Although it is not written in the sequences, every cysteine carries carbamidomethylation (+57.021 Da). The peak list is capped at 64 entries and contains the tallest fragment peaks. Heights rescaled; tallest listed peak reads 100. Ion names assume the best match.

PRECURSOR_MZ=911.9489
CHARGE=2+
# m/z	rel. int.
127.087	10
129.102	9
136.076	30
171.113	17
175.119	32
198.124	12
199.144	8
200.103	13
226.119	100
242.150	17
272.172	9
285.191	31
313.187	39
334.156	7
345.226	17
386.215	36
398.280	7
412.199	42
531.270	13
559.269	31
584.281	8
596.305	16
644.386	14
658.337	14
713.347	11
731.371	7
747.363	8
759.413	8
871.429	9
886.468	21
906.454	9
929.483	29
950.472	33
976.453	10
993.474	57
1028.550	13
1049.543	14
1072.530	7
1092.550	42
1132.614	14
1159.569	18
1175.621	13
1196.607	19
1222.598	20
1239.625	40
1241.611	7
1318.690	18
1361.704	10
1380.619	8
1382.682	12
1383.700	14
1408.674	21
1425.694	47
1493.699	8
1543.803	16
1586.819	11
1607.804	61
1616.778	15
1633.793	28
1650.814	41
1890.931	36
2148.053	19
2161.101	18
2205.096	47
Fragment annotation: 175.119 [y1], 345.226 [y3], 644.386 [y5], 759.413 [y6], 906.454 [y7], 993.474 [y8], 1092.550 [y9], 1239.625 [y10], 1425.694 [y11], 713.347 [y11(2+)], 1650.814 [y13], 584.281 [b5], 731.371 [b6], 929.483 [y8-CH4SO], 976.453 [y8-NH3], 1028.550 [y9-CH4SO], 1175.621 [y10-CH4SO], 1222.598 [y10-NH3], 1361.704 [y11-CH4SO], 1408.674 [y11-NH3], 1586.819 [y13-CH4SO], 1633.793 [y13-NH3], 242.150 [a3], 412.199 [int PQW], 559.269 [int PQWF], 658.337 [int PQWFV]
Plausible peptides:
1. ATPQWFVSM(+15.99)DQK(+43.01)GLR 0.85
Modifications: oxidation on M9 and carbamylation on K12 | Calculated mass: 1821.8832 Da | Mass error: +0.0 ppm | Explained intensity: 43% | Source protein: Isoleucine--tRNA ligase (ileS, A0A7H8U9I7) | Location: 417-431 | Species: Enterobacter cloacae | Order not fixed by the main ion series: A1-T2, P3-Q4, Q11-K12, G13-L14

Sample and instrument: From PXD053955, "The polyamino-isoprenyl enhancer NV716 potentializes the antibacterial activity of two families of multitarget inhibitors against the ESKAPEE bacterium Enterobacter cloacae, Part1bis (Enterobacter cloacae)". The sample was sourced from Enterobacter cloacae. Digestion was done with trypsin. MS used: Q Exactive Plus. Charge deconvolution was applied to those fragments whose charge was readable.